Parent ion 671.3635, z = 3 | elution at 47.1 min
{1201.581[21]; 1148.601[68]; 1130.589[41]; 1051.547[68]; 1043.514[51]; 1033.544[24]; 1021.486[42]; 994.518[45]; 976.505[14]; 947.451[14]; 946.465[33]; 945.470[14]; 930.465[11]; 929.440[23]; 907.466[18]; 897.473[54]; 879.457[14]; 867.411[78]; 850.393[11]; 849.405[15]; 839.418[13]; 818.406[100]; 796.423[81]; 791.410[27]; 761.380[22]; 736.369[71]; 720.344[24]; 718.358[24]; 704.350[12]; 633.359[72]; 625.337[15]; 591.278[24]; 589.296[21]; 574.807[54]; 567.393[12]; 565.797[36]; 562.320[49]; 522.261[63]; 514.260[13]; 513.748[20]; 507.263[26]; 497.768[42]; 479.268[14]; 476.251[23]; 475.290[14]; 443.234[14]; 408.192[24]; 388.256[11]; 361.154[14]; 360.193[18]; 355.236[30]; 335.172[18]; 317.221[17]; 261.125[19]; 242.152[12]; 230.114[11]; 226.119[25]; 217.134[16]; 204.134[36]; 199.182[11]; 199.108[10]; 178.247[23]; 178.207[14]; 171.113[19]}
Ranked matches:
- LLQLVVDTSPQGGLDEATR (0.99)
Molecular formula: C86H146N24O31 | Mass error: +5.0 ppm | Explained intensity: 23% | Cleavages seen: 9 of 18 | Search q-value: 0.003 | Protein: Lipoxygenase (lox, J7JU42) | Location: 372-390 | Precursor neutral mass: 2011.069 Da
Ions assigned: {"y4": 476.251, "y5": 591.278, "y6": 704.350, "y7": 761.380, "y8": 818.406, "y9": 946.465, "y10": 1043.514, "y10(2+)": 522.261, "b3": 355.236, "b5": 567.393, "y4-NH3(2+)": 230.114, "y9-NH3": 929.440, "y10-NH3(2+)": 513.748, "a2": 199.182}
Likely also present: FPYVTQMPGPTYASSAIGK (3+), giving y2 204.134, y3 317.221, y4 388.256, b3 408.192, y5 475.290, b4 507.263, y6 562.320, y7 633.359, b6 736.369, y8 796.423, b7 867.411, y9 897.473, b9 1021.486, y11 1051.547, y12 1148.601

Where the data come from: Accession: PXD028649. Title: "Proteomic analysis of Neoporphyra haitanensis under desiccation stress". The sample material stems from Pyropia haitanensis. Experimental condition: material: thalli; treatment: hydrated (control). The peptides result from digestion with trypsin. The mass spectrometer used was Orbitrap Fusion Lumos, with HCD as the fragmentation method.